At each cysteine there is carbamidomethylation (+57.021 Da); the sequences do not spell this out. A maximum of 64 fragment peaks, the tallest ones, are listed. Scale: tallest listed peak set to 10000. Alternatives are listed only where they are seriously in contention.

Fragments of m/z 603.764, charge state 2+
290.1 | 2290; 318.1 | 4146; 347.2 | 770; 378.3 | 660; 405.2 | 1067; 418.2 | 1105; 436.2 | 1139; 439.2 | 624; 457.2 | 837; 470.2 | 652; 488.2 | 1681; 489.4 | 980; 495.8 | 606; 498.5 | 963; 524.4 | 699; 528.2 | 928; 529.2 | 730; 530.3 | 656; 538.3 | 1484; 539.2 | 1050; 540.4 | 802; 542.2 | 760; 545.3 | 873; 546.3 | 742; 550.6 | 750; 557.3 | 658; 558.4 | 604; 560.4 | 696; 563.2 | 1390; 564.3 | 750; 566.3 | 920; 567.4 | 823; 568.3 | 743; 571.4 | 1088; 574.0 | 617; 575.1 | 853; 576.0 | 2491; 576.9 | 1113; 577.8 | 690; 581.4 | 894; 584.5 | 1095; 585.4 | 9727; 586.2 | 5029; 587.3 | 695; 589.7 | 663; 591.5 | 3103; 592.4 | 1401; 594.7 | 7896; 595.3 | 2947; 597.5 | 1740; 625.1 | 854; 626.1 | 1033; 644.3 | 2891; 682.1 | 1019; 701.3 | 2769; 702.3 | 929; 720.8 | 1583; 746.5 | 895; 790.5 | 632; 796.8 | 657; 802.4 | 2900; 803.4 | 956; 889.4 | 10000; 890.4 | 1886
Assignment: MWSTGPEARDG
Estimated confidence: 99%
PTMs: none | Calculated monoisotopic mass: 1205.5135 Da | Explained intensity: 43% | Cleavages seen: 7 of 10 | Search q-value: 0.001 | Observed mass: 1205.513 Da | Specificity: one end was not made by the enzyme | Order not fixed by the main ion series: P6-E7, R9-G11
Fragment annotation: 290.1 a2; 318.1 b2; 347.2 y3; 405.2 b3; 418.2 y4; 488.2 b4-H2O; 538.3 y10²⁺; 545.3 b5-H2O; 563.2 b5; 594.7 parent-H2O²⁺; 644.3 y6; 701.3 y7; 702.3 y7 isotope; 802.4 y8; 803.4 y8 isotope; 889.4 y9; 890.4 y9 isotope

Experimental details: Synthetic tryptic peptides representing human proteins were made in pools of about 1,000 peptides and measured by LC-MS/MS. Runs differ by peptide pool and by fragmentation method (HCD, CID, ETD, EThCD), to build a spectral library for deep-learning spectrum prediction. Sample details: run type: standard; material: synthetic tryptic peptide pool. How were the spectra acquired? On Orbitrap Fusion ETD, using CID. Fragment m/z values are accurate only to about 0.5. Material: synthetic peptides.